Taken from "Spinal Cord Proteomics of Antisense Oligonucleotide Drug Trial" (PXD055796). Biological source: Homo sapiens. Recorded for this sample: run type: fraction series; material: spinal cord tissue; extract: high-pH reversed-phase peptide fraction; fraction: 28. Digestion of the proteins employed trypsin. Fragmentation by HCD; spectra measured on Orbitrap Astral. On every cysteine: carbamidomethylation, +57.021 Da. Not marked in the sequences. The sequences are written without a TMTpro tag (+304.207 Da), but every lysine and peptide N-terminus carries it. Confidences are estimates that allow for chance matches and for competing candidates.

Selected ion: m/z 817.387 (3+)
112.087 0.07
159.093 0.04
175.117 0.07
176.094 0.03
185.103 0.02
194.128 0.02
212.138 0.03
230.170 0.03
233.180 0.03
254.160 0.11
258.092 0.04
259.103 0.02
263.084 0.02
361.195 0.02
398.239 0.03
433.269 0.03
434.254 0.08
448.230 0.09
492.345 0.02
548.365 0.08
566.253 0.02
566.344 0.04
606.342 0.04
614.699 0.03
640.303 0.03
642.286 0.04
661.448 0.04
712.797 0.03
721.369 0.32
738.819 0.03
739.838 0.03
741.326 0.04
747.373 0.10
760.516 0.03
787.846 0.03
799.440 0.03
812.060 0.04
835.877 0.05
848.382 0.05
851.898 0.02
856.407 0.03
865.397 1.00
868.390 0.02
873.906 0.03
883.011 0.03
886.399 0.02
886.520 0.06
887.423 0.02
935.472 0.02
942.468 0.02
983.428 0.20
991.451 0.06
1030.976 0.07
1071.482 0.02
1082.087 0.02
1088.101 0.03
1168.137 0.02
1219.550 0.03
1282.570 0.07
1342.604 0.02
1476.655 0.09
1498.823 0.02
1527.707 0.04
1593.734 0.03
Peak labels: y1 +R at 175.117; y2 +W at 361.195; y3 +S at 448.230; y6 +AVE at 747.373; y8 +EN(+0.98) at 991.451; y10 +EV at 1219.550; y12 +PC at 1476.655; y12++ at 738.819; y14++ +PR at 865.397; b1 +E at 434.254; b3 +AT at 606.342; b4 +D at 721.369; PR internal at 254.160; imm. R-NH3 at 112.087; imm. W at 159.093
Proposed peptides:
* EATDPRPCEVEN(+0.98)AVESWR - 95%
Modifications: deamidation on N12
Explained intensity: 55%
Bond coverage: 10 of 17
Protein's organism: Homo sapiens
Precursor neutral mass: 2449.139 Da